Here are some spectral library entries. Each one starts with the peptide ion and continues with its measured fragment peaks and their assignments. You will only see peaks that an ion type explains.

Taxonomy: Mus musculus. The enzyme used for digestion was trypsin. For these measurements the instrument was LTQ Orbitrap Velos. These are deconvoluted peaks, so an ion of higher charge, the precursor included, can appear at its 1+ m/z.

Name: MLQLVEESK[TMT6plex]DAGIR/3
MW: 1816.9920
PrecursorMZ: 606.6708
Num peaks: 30
101.071 34 imm(Q)
104.053 21 imm(M)
175.119 14 y1
213.158 2 internal LV
214.155 13 internal LQ-CO
217.137 100 a2
229.120 2 internal VE
230.171 5 intact tag
242.151 23 internal LQ
245.132 21 b2
345.199 3 a3
355.233 5 internal LQL
373.191 36 b3
416.262 41 y4
444.779 3 y6++
458.279 3 a4
486.277 5 b4
531.288 4 y5
608.334 10 y9-H2O++
608.820 2 y9-NH3++
778.440 7 y12-H2O++
975.580 11 y7
1104.623 19 y8
1233.665 63 y9
1332.734 91 y10
1445.819 97 y11
1555.868 13 y12-H2O
1556.853 36 y12-NH3
1573.878 75 y12
1686.964 14 y13
How sure: 99%

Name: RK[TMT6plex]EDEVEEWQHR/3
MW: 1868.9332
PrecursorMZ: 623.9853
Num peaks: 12
110.071 4 imm(H)
175.119 8 y1
444.241 2 b5++
626.314 2 y4
741.408 1 b4-NH3
758.438 10 b4
884.409 1 y6
1112.517 7 y8
1115.595 2 b7
1530.777 2 a10
1558.777 3 b10
1869.945 100 precursor
How sure: 99%

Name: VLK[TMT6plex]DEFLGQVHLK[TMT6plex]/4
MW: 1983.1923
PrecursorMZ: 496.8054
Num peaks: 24
110.072 17 imm(H)
120.081 26 imm(F)
185.165 100 a2
186.085 8 internal GQ
213.160 46 b2
230.170 43 intact tag
245.077 13 internal DE
285.713 15 b3++
313.712 23 y3++
343.223 13 b4++
376.277 32 y1
471.346 25 y2-H2O
473.293 15 internal K[TMT6plex]D
489.360 39 y2
602.333 14 internal K[TMT6plex]DE
626.423 48 y3
650.380 15 y9++
715.420 10 internal LK[TMT6plex]DE
910.566 60 y6
1023.653 47 y7
1170.723 98 y8
1414.788 23 y10
1772.050 98 y11
1885.133 36 y12
How sure: 99%

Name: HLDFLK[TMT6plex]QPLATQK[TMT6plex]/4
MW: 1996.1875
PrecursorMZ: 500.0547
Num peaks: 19
101.071 18 imm(Q)
110.071 15 imm(H)
120.081 40 imm(F)
223.156 5 a2
230.171 11 intact tag
251.150 9 b2
328.534 5 b6+++
376.276 100 y1
486.326 7 y2-H2O
504.334 29 y2
513.247 12 b4
605.382 26 y3
658.406 19 y4-H2O
676.423 32 y4
686.443 44 y8++
696.911 9 b10++
983.588 29 b6
1111.648 75 b7
1321.787 9 b9
How sure: 99%